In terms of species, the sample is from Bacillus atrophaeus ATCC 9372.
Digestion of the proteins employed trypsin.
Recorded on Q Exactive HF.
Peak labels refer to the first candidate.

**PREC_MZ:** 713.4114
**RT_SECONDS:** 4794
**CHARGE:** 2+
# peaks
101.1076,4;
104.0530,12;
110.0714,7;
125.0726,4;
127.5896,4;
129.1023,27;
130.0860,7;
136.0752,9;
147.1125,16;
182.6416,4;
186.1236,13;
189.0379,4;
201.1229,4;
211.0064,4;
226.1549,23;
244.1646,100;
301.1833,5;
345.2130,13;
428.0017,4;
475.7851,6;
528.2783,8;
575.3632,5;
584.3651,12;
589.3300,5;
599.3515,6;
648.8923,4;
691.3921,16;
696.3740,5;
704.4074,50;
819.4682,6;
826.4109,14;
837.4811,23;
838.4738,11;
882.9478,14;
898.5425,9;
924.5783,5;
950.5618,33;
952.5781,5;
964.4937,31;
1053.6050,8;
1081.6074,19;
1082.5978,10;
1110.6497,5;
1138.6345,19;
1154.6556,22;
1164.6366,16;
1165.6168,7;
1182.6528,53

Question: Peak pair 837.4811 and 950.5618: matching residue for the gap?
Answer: Spacing 113.0807 -> leucine or isoleucine (L/I), residue mass 113.0841.

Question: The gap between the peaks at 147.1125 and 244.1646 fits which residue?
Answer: The distance between the peaks is 97.0521, which fits the residue mass of proline (P), 97.0528.

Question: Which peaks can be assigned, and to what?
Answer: 101.1076: immonium K | 104.0530: immonium M | 129.1023: y1-H2O | 130.0860: y1-NH3 | 147.1125: y1 | 226.1549: y2-H2O | 244.1646: y2 | 345.2130: y3 | 475.7851: b8 2+ | 528.2783: b4 | 575.3632: y10-H2O 2+ | 584.3651: y10 2+ | 589.3300: y5 | 648.8923: y11 2+ | 704.4074: precursor-H2O 2+ | 819.4682: b7-H2O | 837.4811: b7 | 898.5425: y8 | 950.5618: b8 | 1053.6050: a9 | 1081.6074: b9 | 1154.6556: a10 | 1164.6366: b10-H2O | 1165.6168: b10-NH3 | 1182.6528: b10

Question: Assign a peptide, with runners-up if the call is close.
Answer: EEIRPLVIMTPK (almost certain, 99%)

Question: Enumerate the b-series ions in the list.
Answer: b4, b7, b8, b9 and b10.